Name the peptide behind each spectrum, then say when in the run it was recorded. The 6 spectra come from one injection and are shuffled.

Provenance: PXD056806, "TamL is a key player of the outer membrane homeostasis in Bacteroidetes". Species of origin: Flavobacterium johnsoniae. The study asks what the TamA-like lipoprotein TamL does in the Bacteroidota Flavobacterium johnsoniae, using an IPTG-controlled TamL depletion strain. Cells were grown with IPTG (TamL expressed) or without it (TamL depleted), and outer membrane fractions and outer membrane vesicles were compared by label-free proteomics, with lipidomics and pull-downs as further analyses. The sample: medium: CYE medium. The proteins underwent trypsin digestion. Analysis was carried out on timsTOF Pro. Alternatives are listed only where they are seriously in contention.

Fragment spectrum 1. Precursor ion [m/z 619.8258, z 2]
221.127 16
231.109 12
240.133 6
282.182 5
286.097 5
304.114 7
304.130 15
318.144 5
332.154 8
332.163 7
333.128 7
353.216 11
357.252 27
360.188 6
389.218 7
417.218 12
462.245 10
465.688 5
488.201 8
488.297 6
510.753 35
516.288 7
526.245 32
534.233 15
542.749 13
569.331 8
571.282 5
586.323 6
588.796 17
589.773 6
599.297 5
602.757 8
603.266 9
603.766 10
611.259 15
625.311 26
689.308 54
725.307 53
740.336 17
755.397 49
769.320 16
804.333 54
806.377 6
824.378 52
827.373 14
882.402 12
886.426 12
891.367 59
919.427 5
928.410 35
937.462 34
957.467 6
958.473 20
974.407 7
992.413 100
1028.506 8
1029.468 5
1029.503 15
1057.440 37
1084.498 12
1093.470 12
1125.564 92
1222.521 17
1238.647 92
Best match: IPAAMGEPDPLK
Match confidence: secure
Matched peaks:
221.127 16 ?
231.109 12 ?
240.133 6 ?
282.182 5 b3
286.097 5 ?
304.114 7 ?
304.130 15 ?
318.144 5 ?
332.154 8 ?
332.163 7 ?
333.128 7 ?
353.216 11 b4
357.252 27 y3
360.188 6 ?
389.218 7 ?
417.218 12 ?
462.245 10 ?
465.688 5 ?
488.201 8 ?
488.297 6 ?
510.753 35 ?
516.288 7 ?
526.245 32 ?
534.233 15 ?
542.749 13 ?
569.331 8 y5
571.282 5 ?
586.323 6 ?
588.796 17 ?
589.773 6 ?
599.297 5 ?
602.757 8 ?
603.266 9 ?
603.766 10 ?
611.259 15 ?
625.311 26 ?
689.308 54 ?
725.307 53 ?
740.336 17 ?
755.397 49 y7
769.320 16 ?
804.333 54 ?
806.377 6 ?
824.378 52 ?
827.373 14 ?
882.402 12 b9
886.426 12 y8
891.367 59 ?
919.427 5 ?
928.410 35 ?
937.462 34 ?
957.467 6 y9
958.473 20 ?
974.407 7 ?
992.413 100 ?
1028.506 8 y10
1029.468 5 ?
1029.503 15 ?
1057.440 37 ?
1084.498 12 ?
1093.470 12 ?
1125.564 92 y11
1222.521 17 ?
1238.647 92 precursor
Looks chimeric with: FTTSDYGM[Oxidation]FR, charge 2, m/z 620.77; its peaks: y4 526.25, y5 689.31, y6 804.33, y7 891.37, y8 992.41, y9 1093.47
Recorded at 50.9 min

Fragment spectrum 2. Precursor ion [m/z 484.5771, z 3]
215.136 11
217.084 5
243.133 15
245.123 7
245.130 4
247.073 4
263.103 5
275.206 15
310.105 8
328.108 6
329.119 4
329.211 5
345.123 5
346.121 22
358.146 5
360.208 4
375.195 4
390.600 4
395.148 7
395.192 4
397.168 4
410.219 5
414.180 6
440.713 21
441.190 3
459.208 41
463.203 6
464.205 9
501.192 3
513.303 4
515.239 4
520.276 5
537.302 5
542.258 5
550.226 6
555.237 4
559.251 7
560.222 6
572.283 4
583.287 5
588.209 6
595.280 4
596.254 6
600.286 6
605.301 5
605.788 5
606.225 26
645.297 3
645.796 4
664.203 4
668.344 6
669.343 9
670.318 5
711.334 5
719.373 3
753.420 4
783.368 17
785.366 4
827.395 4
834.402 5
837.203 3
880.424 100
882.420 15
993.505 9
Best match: LETDIPDMFDKK
Match confidence: secure
Matched peaks:
215.136 11 a2
217.084 5 ?
243.133 15 b2
245.123 7 ?
245.130 4 ?
247.073 4 int DM
263.103 5 int FD
275.206 15 y2
310.105 8 ?
328.108 6 ?
329.119 4 ?
329.211 5 ?
345.123 5 ?
346.121 22 int ETD
358.146 5 ?
360.208 4 ?
375.195 4 ?
390.600 4 ?
395.148 7 ?
395.192 4 ?
397.168 4 ?
410.219 5 ?
414.180 6 ?
440.713 21 y7++
441.190 3 ?
459.208 41 b4
463.203 6 ?
464.205 9 ?
501.192 3 ?
513.303 4 ?
515.239 4 ?
520.276 5 y4-NH3
537.302 5 y4
542.258 5 ?
550.226 6 ?
555.237 4 ?
559.251 7 ?
560.222 6 ?
572.283 4 b5
583.287 5 ?
588.209 6 ?
595.280 4 ?
596.254 6 ?
600.286 6 ?
605.301 5 y10++
605.788 5 ?
606.225 26 int PDMFD
645.297 3 ?
645.796 4 ?
664.203 4 ?
668.344 6 y5
669.343 9 b6
670.318 5 ?
711.334 5 ?
719.373 3 ?
753.420 4 ?
783.368 17 y6
785.366 4 ?
827.395 4 ?
834.402 5 ?
837.203 3 ?
880.424 100 y7
882.420 15 ?
993.505 9 y8
Recorded at 60.9 min

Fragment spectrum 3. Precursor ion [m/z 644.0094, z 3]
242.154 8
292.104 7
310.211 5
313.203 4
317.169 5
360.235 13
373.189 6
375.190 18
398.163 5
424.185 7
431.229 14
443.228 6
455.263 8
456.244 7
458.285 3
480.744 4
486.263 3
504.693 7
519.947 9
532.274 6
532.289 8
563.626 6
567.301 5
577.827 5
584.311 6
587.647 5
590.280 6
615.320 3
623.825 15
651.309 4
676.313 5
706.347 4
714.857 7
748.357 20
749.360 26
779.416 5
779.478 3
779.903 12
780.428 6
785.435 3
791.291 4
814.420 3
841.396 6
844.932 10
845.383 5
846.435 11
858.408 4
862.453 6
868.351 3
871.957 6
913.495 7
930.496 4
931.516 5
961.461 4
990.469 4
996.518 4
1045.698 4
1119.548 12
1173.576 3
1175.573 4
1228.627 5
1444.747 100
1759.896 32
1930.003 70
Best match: AVAMLPTKQELSEGDKGR
Match confidence: secure
Matched peaks:
242.154 8 b3
292.104 7 ?
310.211 5 ?
313.203 4 ?
317.169 5 ?
360.235 13 y3
373.189 6 b4
375.190 18 ?
398.163 5 ?
424.185 7 ?
431.229 14 y8++
443.228 6 ?
455.263 8 int PTKQ
456.244 7 ?
458.285 3 ?
480.744 4 ?
486.263 3 ?
504.693 7 ?
519.947 9 ?
532.274 6 ?
532.289 8 y5
563.626 6 y15+++
567.301 5 ?
577.827 5 ?
584.311 6 ?
587.647 5 ?
590.280 6 ?
615.320 3 y11-NH3++
623.825 15 y11++
651.309 4 ?
676.313 5 ?
706.347 4 ?
714.857 7 ?
748.357 20 y7
749.360 26 ?
779.416 5 y14++
779.478 3 ?
779.903 12 ?
780.428 6 ?
785.435 3 ?
791.291 4 ?
814.420 3 ?
841.396 6 ?
844.932 10 y15++
845.383 5 ?
846.435 11 ?
858.408 4 ?
862.453 6 ?
868.351 3 ?
871.957 6 y16-NH3++
913.495 7 ?
930.496 4 ?
931.516 5 ?
961.461 4 ?
990.469 4 y9
996.518 4 ?
1045.698 4 ?
1119.548 12 ?
1173.576 3 ?
1175.573 4 ?
1228.627 5 y11-H2O
1444.747 100 y13
1759.896 32 y16
1930.003 70 precursor
Recorded at 36.4 min

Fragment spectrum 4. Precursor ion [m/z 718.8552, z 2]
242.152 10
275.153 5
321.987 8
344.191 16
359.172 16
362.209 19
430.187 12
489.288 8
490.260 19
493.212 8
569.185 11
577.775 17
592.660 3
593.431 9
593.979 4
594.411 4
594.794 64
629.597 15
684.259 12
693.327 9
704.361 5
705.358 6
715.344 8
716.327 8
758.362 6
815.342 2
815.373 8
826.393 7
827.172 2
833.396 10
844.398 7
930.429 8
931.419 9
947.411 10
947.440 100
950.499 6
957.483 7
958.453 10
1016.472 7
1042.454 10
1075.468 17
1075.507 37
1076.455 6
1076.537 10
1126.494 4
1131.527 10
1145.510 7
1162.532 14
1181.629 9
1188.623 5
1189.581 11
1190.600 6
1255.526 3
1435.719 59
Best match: FTIQNENTDVQK
Match confidence: secure
Matched peaks:
242.152 10 ?
275.153 5 ?
321.987 8 ?
344.191 16 b3-H2O
359.172 16 ?
362.209 19 b3
430.187 12 ?
489.288 8 ?
490.260 19 b4
493.212 8 ?
569.185 11 ?
577.775 17 ?
592.660 3 ?
593.431 9 ?
593.979 4 ?
594.411 4 ?
594.794 64 y10++
629.597 15 ?
684.259 12 ?
693.327 9 ?
704.361 5 y6
705.358 6 ?
715.344 8 b6-H2O
716.327 8 b6-NH3
758.362 6 ?
815.342 2 ?
815.373 8 y7-H2O
826.393 7 ?
827.172 2 ?
833.396 10 y7
844.398 7 ?
930.429 8 b8-H2O
931.419 9 b8-NH3
947.411 10 ?
947.440 100 y8
950.499 6 ?
957.483 7 ?
958.453 10 ?
1016.472 7 ?
1042.454 10 ?
1075.468 17 ?
1075.507 37 y9
1076.455 6 ?
1076.537 10 ?
1126.494 4 ?
1131.527 10 ?
1145.510 7 b10-NH3
1162.532 14 b10
1181.629 9 ?
1188.623 5 ?
1189.581 11 ?
1190.600 6 ?
1255.526 3 ?
1435.719 59 ?
Recorded at 29.3 min

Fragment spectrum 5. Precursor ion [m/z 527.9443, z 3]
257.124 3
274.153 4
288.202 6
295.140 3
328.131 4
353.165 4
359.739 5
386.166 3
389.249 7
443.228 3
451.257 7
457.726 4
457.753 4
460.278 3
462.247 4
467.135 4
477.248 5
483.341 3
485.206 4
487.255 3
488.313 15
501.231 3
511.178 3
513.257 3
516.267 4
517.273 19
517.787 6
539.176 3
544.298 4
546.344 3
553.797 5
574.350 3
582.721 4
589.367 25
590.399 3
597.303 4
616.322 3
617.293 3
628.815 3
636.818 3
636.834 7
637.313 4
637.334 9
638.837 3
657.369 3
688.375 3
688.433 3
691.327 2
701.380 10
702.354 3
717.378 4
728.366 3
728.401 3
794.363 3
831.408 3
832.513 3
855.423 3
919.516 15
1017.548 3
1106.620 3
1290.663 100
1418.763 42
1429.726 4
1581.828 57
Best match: YKDAANSDKTVTIR
Match confidence: secure
Matched peaks:
257.124 3 int AAN
274.153 4 b2-H2O
288.202 6 y2
295.140 3 ?
328.131 4 ?
353.165 4 ?
359.739 5 ?
386.166 3 ?
389.249 7 y3
443.228 3 ?
451.257 7 y8-H2O++
457.726 4 ?
457.753 4 ?
460.278 3 ?
462.247 4 ?
467.135 4 ?
477.248 5 ?
483.341 3 ?
485.206 4 ?
487.255 3 ?
488.313 15 y4
501.231 3 ?
511.178 3 ?
513.257 3 ?
516.267 4 ?
517.273 19 ?
517.787 6 ?
539.176 3 ?
544.298 4 y10-NH3++
546.344 3 ?
553.797 5 ?
574.350 3 ?
582.721 4 ?
589.367 25 y5
590.399 3 ?
597.303 4 b11++
616.322 3 ?
617.293 3 ?
628.815 3 ?
636.818 3 ?
636.834 7 y12-H2O++
637.313 4 y12-NH3++
637.334 9 y12-H2O++ isotope
638.837 3 ?
657.369 3 ?
688.375 3 ?
688.433 3 ?
691.327 2 ?
701.380 10 y13-NH3++
702.354 3 ?
717.378 4 ?
728.366 3 ?
728.401 3 ?
794.363 3 ?
831.408 3 ?
832.513 3 ?
855.423 3 ?
919.516 15 y8
1017.548 3 ?
1106.620 3 ?
1290.663 100 y12
1418.763 42 y13
1429.726 4 ?
1581.828 57 precursor
Recorded at 12.5 min

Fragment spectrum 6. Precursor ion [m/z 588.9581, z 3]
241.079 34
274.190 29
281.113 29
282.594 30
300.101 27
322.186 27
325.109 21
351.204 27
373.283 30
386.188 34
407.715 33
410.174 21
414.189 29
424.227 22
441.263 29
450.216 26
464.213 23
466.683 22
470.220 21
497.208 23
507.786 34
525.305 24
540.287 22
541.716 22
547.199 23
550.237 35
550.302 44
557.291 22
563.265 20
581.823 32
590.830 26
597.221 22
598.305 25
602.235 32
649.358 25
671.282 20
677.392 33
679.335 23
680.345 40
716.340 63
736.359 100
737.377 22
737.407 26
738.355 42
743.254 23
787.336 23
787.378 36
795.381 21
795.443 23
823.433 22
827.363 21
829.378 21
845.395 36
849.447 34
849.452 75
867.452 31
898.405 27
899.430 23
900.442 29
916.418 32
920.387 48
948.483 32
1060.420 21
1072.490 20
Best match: ETKEDLEALGEDIFR
Match confidence: secure
Matched peaks:
241.079 34 ?
274.190 29 ?
281.113 29 ?
282.594 30 ?
300.101 27 ?
322.186 27 y2
325.109 21 ?
351.204 27 ?
373.283 30 ?
386.188 34 ?
407.715 33 ?
410.174 21 ?
414.189 29 b7-H2O++
424.227 22 ?
441.263 29 ?
450.216 26 ?
464.213 23 ?
466.683 22 ?
470.220 21 b4-H2O
497.208 23 ?
507.786 34 ?
525.305 24 ?
540.287 22 ?
541.716 22 ?
547.199 23 ?
550.237 35 ?
550.302 44 y4
557.291 22 ?
563.265 20 ?
581.823 32 ?
590.830 26 ?
597.221 22 ?
598.305 25 ?
602.235 32 ?
649.358 25 ?
671.282 20 ?
677.392 33 ?
679.335 23 y5
680.345 40 ?
716.340 63 b6
736.359 100 y6
737.377 22 ?
737.407 26 ?
738.355 42 ?
743.254 23 ?
787.336 23 ?
787.378 36 b14-NH3++
795.381 21 ?
795.443 23 ?
823.433 22 ?
827.363 21 b7-H2O
829.378 21 ?
845.395 36 b7
849.447 34 y7
849.452 75 ?
867.452 31 ?
898.405 27 b8-H2O
899.430 23 ?
900.442 29 ?
916.418 32 b8
920.387 48 ?
948.483 32 ?
1060.420 21 ?
1072.490 20 ?
Recorded at 73.0 min